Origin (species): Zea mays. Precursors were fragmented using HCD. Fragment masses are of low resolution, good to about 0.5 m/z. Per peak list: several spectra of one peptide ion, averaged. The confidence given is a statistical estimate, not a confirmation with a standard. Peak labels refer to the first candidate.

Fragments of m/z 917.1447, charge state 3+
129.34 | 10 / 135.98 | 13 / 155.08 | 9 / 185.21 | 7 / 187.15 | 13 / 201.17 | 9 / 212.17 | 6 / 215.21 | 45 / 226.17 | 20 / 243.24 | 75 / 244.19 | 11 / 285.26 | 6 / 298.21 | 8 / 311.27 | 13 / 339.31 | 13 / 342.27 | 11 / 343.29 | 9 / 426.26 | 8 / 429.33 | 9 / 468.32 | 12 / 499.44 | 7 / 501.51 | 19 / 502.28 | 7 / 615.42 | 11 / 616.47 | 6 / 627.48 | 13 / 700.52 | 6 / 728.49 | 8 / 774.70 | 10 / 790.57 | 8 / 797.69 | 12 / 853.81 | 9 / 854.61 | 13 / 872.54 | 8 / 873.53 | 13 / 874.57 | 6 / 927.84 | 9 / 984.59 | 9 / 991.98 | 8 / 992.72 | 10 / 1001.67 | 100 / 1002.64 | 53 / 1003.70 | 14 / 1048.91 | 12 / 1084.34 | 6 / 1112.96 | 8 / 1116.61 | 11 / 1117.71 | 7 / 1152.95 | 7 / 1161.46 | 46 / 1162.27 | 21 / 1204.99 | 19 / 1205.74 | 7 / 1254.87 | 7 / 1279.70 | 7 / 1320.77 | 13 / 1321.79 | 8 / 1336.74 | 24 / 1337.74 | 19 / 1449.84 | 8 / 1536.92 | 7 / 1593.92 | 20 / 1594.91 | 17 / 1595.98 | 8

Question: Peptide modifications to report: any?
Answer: No modifications to list.

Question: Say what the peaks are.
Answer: [(1001.67, "y9"), (243.24, "b2"), (1002.64, "y9 isotope"), (1161.46, "y22++"), (215.21, "a2"), (1336.74, "y12"), (1593.92, "y15"), (1204.99, "y23++"), (1337.74, "y12 isotope"), (501.51, "y9++"), (1594.91, "y15 isotope"), (627.48, "y6"), (797.69, "y15++"), (1048.91, "y19++"), (1116.61, "y10"), (342.27, "b3"), (774.70, "y22+++"), (927.84, "y17++"), (429.33, "b4"), (343.29, "y3"), (984.59, "y9-NH3"), (1112.96, "y21++"), (790.57, "y7"), (1449.84, "y13"), (991.98, "y18++"), (1536.92, "y14"), (499.44, "y4"), (1117.71, "y10 isotope"), (1279.70, "y11"), (1084.34, "y20++")]

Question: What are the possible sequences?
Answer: LEVSPGAIEFLGSLGYDPNYGARPVK (confidence 0.99)

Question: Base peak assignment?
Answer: At m/z 1001.67: y9, corresponding to the last 9 residues (PNYGARPVK), charge 1+.

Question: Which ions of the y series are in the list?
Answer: y3, y4, y6, y7, y9, y10, y11, y12, y13, y14, y15, y17, y18, y19, y20, y21, y22 and y23.

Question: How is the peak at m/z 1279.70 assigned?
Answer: m/z 1279.70 is y11: the last 11 residues (YDPNYGARPVK), charge 1+.

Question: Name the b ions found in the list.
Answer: b2, b3 and b4.